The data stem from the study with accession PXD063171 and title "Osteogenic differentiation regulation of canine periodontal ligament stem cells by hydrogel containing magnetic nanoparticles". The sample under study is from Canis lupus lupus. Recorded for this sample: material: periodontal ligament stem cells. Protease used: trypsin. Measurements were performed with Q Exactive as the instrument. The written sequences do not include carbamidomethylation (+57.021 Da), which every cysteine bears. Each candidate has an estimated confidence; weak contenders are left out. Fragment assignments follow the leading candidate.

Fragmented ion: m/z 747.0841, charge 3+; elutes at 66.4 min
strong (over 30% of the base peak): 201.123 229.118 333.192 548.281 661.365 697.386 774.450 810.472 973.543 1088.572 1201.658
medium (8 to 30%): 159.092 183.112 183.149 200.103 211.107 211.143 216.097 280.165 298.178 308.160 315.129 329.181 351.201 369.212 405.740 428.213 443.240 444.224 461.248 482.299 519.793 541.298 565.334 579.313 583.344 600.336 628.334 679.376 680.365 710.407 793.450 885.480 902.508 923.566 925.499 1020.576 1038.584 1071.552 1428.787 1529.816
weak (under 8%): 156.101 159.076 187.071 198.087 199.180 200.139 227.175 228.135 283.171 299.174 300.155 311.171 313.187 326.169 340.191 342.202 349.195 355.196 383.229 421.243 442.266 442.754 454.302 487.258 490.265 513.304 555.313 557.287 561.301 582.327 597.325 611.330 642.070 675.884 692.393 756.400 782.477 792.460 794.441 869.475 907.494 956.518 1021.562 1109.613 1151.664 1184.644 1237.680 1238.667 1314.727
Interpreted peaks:
548.281,y(4)
201.123,a(2)
1088.572,y(9)
661.365,y(5)
774.450,y(6)
1201.658,y(10)
333.192,y(2)
229.118,b(2)
973.543,y(8)
1038.584,b(10)
902.508,y(7)
482.299,int(PLSAL)
369.212,int(PLSA)
428.213,int(LDAQ)
885.480,y(7)-17
216.097,int(TN)
183.149,int(PL-28)
298.178,a(3)
315.129,int(DAQ)
461.248,y(3)
793.450,b(8)-18
200.103,int(AQ)
583.344,int(PLSALT)
443.240,y(7)-17(2+)
159.092,W immonium
211.143,int(PL)
329.181,int(LTN)
444.224,y(3)-17
710.407,b(7)
925.499,b(9)
1071.552,y(9)-17
1529.816,y(13)
579.313,b(6)-18
1428.787,y(12)
211.107,b(2)-18
1020.576,b(10)-18
308.160,b(3)-18
907.494,b(9)-18
159.076,int(SA)
421.243,b(4)-18
597.325,b(6)
228.135,int(NI)
442.754,y(7)-18(2+)
300.155,int(LDA)
1021.562,b(10)-17
199.180,int(IL-28)
313.187,int(AQL)
187.071,int(DA)
198.087,int(TN-18)
227.175,int(IL)
200.139,int(NI-28)
442.266,int(LTNI)
311.171,int(LTN-18)
956.518,y(8)-17
1314.727,y(11)
342.202,int(ILD)
692.393,b(7)-18
1151.664,b(11)
326.169,b(3)
Proposed sequence: EVPLSALTNILDAQLISQWK, very strong
Modifications: none
Calculated monoisotopic mass: 2238.2260 Da
Share of listed intensity explained: 73%
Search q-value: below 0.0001